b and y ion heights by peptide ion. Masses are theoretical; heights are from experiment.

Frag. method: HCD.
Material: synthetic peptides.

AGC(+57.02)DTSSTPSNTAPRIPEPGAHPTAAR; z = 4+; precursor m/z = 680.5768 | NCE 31
m/z=647.341; height=1000; assignment=y19^3
m/z=970.508; height=570; assignment=y19^2
m/z=439.236; height=360; assignment=y9^2
m/z=515.294; height=320; assignment=y5
m/z=681.024; height=250; assignment=y20^3
m/z=289.096; height=170; assignment=b3
m/z=735.402; height=170; assignment=y14^2
m/z=739.045; height=130; assignment=y22^3
m/z=921.982; height=130; assignment=y18^2
m/z=404.123; height=100; assignment=b4
m/z=878.466; height=100; assignment=y17^2
m/z=770.921; height=90; assignment=y15^2
m/z=821.445; height=90; assignment=y16^2
m/z=1064.548; height=80; assignment=y21^2
m/z=710.035; height=70; assignment=y21^3
m/z=877.464; height=70; assignment=y9
m/z=505.171; height=60; assignment=b5
m/z=326.680; height=50; assignment=y6^2
m/z=772.728; height=50; assignment=y23^3
m/z=129.066; height=40; assignment=b2
m/z=652.353; height=40; assignment=y6
m/z=1021.032; height=40; assignment=y20^2
m/z=592.203; height=30; assignment=b6
m/z=1103.559; height=30; assignment=y11
m/z=1108.064; height=30; assignment=y22^2
m/z=175.119; height=20; assignment=y1
m/z=258.150; height=20; assignment=y5^2
m/z=552.283; height=20; assignment=y11^2
m/z=614.990; height=20; assignment=y18^3
m/z=780.411; height=20; assignment=y8
m/z=811.070; height=20; assignment=y24^3
m/z=514.283; height=10; assignment=y15^3

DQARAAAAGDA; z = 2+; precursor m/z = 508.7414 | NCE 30
m/z=684.342; height=1000; assignment=b7
m/z=755.379; height=690; assignment=b8
m/z=244.093; height=540; assignment=b2
m/z=812.401; height=540; assignment=b9
m/z=205.082; height=490; assignment=y2
m/z=613.305; height=410; assignment=b6
m/z=927.428; height=310; assignment=b10
m/z=315.130; height=190; assignment=b3
m/z=773.390; height=190; assignment=y9
m/z=262.103; height=160; assignment=y3
m/z=342.675; height=160; assignment=b7^2
m/z=378.193; height=130; assignment=b8^2
m/z=333.140; height=110; assignment=y4
m/z=542.268; height=90; assignment=b5
m/z=406.704; height=70; assignment=b9^2
m/z=471.231; height=70; assignment=b4
m/z=307.156; height=50; assignment=b6^2
m/z=404.178; height=50; assignment=y5
m/z=464.218; height=50; assignment=b10^2
m/z=702.353; height=50; assignment=y8

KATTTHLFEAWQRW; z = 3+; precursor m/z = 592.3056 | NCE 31
m/z=1022.484; height=1000; assignment=y7
m/z=875.416; height=800; assignment=y6
m/z=746.373; height=790; assignment=y5
m/z=320.674; height=780; assignment=b6^2
m/z=640.341; height=700; assignment=b6
m/z=823.907; height=670; assignment=y13^2
m/z=675.336; height=530; assignment=y4
m/z=377.216; height=500; assignment=b7^2
m/z=788.389; height=430; assignment=y12^2
m/z=489.257; height=320; assignment=y3
m/z=515.272; height=320; assignment=b9^2
m/z=1135.568; height=270; assignment=y8
m/z=636.817; height=210; assignment=y9^2
m/z=450.751; height=200; assignment=b8^2
m/z=361.198; height=160; assignment=y2
m/z=753.425; height=160; assignment=b7
m/z=550.790; height=140; assignment=b10^2
m/z=503.282; height=120; assignment=b5
m/z=687.341; height=120; assignment=y10^2
m/z=737.865; height=100; assignment=y11^2
m/z=200.139; height=90; assignment=b2
m/z=338.172; height=50; assignment=y4^2
m/z=205.097; height=40; assignment=y1
m/z=900.494; height=40; assignment=b8
m/z=1100.573; height=40; assignment=b10
m/z=1272.627; height=40; assignment=y9
m/z=511.746; height=30; assignment=y7^2
m/z=707.859; height=30; assignment=b12^2
m/z=785.910; height=30; assignment=b13^2
m/z=1029.536; height=30; assignment=b9
m/z=301.187; height=20; assignment=b3
m/z=568.288; height=20; assignment=y8^2
m/z=373.690; height=10; assignment=y5^2

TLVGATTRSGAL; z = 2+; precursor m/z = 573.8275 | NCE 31
m/z=833.448; height=1000; assignment=y9
m/z=215.139; height=940; assignment=b2
m/z=932.516; height=700; assignment=y10
m/z=705.389; height=280; assignment=y7
m/z=776.426; height=160; assignment=y8
m/z=466.762; height=110; assignment=y10^2
m/z=604.341; height=110; assignment=y6
m/z=314.207; height=100; assignment=b3
m/z=132.102; height=50; assignment=y1
m/z=503.294; height=30; assignment=y5
m/z=203.139; height=20; assignment=y2
m/z=371.229; height=20; assignment=b4
m/z=388.717; height=20; assignment=y8^2
m/z=800.462; height=20; assignment=b8
m/z=523.304; height=10; assignment=y11^2
m/z=543.314; height=10; assignment=b6
m/z=944.516; height=10; assignment=b10
m/z=1015.553; height=10; assignment=b11

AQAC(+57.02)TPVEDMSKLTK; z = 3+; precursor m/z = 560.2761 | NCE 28
m/z=740.363; height=1000; assignment=y13^2
m/z=574.305; height=656; assignment=y10^2
m/z=200.103; height=562; assignment=b2
m/z=624.829; height=344; assignment=y11^2
m/z=1147.603; height=312; assignment=y10
m/z=704.844; height=234; assignment=y12^2
m/z=951.482; height=156; assignment=y8
m/z=271.140; height=109; assignment=b3
m/z=822.439; height=109; assignment=y7
m/z=147.113; height=94; assignment=y1
m/z=576.372; height=62; assignment=y5
m/z=1248.650; height=62; assignment=y11
m/z=248.160; height=47; assignment=y2
m/z=707.412; height=47; assignment=y6
m/z=361.245; height=31; assignment=y3
m/z=411.723; height=31; assignment=y7^2
m/z=476.244; height=31; assignment=y8^2
m/z=532.218; height=31; assignment=b5
m/z=1050.550; height=31; assignment=y9
m/z=354.210; height=16; assignment=y6^2
m/z=525.779; height=16; assignment=y9^2
m/z=804.392; height=16; assignment=y14^2

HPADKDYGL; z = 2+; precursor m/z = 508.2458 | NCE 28
m/z=439.716; height=1000; assignment=y8^2
m/z=878.425; height=770; assignment=y8
m/z=235.119; height=410; assignment=b2
m/z=781.373; height=260; assignment=y7
m/z=414.188; height=170; assignment=b7^2
m/z=442.698; height=160; assignment=b8^2
m/z=189.123; height=120; assignment=y2
m/z=710.336; height=100; assignment=y6
m/z=664.305; height=70; assignment=b6
m/z=352.187; height=60; assignment=y3
m/z=391.190; height=60; assignment=y7^2
m/z=132.102; height=50; assignment=y1
m/z=595.309; height=50; assignment=y5
m/z=827.368; height=40; assignment=b7
m/z=332.656; height=30; assignment=b6^2
m/z=884.390; height=30; assignment=b8
m/z=421.183; height=20; assignment=b4
m/z=549.278; height=20; assignment=b5
m/z=306.156; height=10; assignment=b3

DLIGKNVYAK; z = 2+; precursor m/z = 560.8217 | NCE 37
m/z=779.441; height=1000; assignment=y7
m/z=229.118; height=760; assignment=b2
m/z=381.213; height=370; assignment=y3
m/z=147.113; height=360; assignment=y1
m/z=218.150; height=340; assignment=y2
m/z=892.525; height=320; assignment=y8
m/z=446.766; height=260; assignment=y8^2
m/z=594.325; height=260; assignment=y5
m/z=390.224; height=160; assignment=y7^2
m/z=480.282; height=140; assignment=y4
m/z=722.420; height=130; assignment=y6
m/z=740.430; height=120; assignment=b7
m/z=641.362; height=110; assignment=b6
m/z=342.202; height=80; assignment=b3
m/z=361.713; height=60; assignment=y6^2
m/z=503.308; height=40; assignment=y9^2
m/z=903.493; height=20; assignment=b8

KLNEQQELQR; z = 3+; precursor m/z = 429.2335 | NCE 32
m/z=416.262; height=1000; assignment=y3
m/z=545.304; height=750; assignment=y4
m/z=303.178; height=730; assignment=y2
m/z=175.119; height=480; assignment=y1
m/z=673.363; height=330; assignment=y5
m/z=485.272; height=180; assignment=b4
m/z=613.330; height=160; assignment=b5
m/z=356.229; height=140; assignment=b3
m/z=242.186; height=100; assignment=b2
m/z=741.389; height=60; assignment=b6
m/z=307.169; height=50; assignment=b5^2
m/z=208.634; height=30; assignment=y3^2
m/z=243.140; height=30; assignment=b4^2
m/z=371.198; height=30; assignment=b6^2
m/z=870.432; height=30; assignment=b7
m/z=801.421; height=10; assignment=y6

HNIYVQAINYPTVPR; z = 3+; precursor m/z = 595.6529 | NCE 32
m/z=569.341; height=1000; assignment=y5
m/z=846.447; height=480; assignment=y7
m/z=826.421; height=390; assignment=b7
m/z=528.257; height=290; assignment=b4
m/z=627.325; height=270; assignment=b5
m/z=755.383; height=250; assignment=b6
m/z=285.174; height=220; assignment=y5^2
m/z=732.404; height=220; assignment=y6
m/z=378.195; height=180; assignment=b6^2
m/z=272.172; height=160; assignment=y2
m/z=472.288; height=150; assignment=y4
m/z=413.714; height=140; assignment=b7^2
m/z=365.193; height=130; assignment=b3
m/z=252.109; height=110; assignment=b2
m/z=314.166; height=100; assignment=b5^2
m/z=371.240; height=90; assignment=y3
m/z=1053.548; height=70; assignment=b9
m/z=608.809; height=60; assignment=b10^2
m/z=959.531; height=60; assignment=y8
m/z=939.505; height=50; assignment=b8
m/z=175.119; height=40; assignment=y1
m/z=1030.568; height=40; assignment=y9
m/z=264.632; height=30; assignment=b4^2
m/z=366.706; height=30; assignment=y6^2
m/z=757.394; height=20; assignment=b13^2
m/z=1216.611; height=20; assignment=b10
m/z=470.256; height=10; assignment=b8^2